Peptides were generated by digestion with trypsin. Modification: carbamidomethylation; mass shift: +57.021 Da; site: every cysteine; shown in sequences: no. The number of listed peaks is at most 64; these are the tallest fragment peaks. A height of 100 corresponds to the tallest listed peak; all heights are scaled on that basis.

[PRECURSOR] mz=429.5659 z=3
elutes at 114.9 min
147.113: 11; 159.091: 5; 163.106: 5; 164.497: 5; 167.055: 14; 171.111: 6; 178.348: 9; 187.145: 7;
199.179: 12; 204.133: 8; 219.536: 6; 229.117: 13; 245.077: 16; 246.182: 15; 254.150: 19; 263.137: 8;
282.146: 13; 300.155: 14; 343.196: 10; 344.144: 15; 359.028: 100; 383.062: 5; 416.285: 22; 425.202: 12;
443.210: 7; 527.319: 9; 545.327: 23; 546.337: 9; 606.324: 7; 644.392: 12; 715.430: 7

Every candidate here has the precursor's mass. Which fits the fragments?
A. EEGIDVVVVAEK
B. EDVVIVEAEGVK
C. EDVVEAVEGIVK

Result: C, EDVVEAVEGIVK. b and y ion matches: 3 for A, 5 for B and 9 for C.

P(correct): 0.99
Peak identities:
m/z 147.11: y1
m/z 246.18: y2
m/z 416.29: y4
m/z 545.33: y5
m/z 644.39: y6
m/z 715.43: y7
m/z 245.08: b2
m/z 344.14: b3
m/z 443.21: b4
m/z 527.32: y5-H2O
m/z 425.20: b4-H2O
m/z 300.16: int(VEA)